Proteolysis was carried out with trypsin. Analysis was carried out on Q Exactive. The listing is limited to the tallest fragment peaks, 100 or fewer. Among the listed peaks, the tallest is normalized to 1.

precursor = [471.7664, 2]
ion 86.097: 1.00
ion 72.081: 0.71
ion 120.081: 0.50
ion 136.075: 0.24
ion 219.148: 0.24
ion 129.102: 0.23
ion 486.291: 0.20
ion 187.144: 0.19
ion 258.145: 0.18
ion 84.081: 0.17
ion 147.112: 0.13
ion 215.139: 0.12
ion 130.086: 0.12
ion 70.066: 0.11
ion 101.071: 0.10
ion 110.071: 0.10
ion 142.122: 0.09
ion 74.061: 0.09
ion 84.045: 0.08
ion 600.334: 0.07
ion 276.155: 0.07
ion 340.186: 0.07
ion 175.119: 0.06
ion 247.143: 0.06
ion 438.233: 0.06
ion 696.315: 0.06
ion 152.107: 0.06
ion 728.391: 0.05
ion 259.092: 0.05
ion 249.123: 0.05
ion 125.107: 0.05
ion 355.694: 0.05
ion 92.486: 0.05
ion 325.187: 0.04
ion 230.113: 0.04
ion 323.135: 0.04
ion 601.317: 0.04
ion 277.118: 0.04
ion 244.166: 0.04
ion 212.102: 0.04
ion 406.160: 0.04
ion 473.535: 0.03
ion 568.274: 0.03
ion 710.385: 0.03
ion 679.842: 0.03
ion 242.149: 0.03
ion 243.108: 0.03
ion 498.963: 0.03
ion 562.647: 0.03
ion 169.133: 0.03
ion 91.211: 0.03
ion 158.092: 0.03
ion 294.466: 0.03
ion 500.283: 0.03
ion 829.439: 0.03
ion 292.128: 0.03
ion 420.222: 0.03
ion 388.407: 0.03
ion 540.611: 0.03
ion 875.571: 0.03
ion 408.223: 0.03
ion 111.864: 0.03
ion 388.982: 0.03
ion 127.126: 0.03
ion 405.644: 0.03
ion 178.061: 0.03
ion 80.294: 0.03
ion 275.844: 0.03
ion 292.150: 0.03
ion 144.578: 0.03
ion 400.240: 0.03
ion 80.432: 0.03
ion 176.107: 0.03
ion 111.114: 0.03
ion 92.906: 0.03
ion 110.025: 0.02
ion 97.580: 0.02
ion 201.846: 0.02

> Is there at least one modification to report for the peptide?
No, none to report.

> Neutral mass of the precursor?
941.518 Da, i.e. (m/z − 1.00728) × 2.

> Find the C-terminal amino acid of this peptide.
Lysine (K)

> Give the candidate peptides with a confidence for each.
* LTQNPLEK	secure, 99%

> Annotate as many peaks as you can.
147.11  y1
276.16  y2
486.29  y4
600.33  y5
728.39  y6
829.44  y7
215.14  b2
129.10  y1-H2O
130.09  y1-NH3
258.15  y2-H2O
710.39  y6-H2O
355.69  y6-H2O 2+
325.19  b3-H2O
187.14  a2
340.19  internal PLE
70.07  immonium P
74.06  immonium T
84.05  immonium E-H2O
84.08  immonium K-NH3
86.10  immonium L/I
101.07  immonium Q

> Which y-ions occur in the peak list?
y1, y2, y4, y5, y6 and y7.

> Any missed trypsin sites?
No, none.

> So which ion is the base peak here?
m/z 86.097 is identified as immonium L/I, representing the immonium ion of leucine or isoleucine.

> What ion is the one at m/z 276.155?
You are looking at y2 at m/z 276.155, which corresponds to the last 2 residues (EK), charge 1+.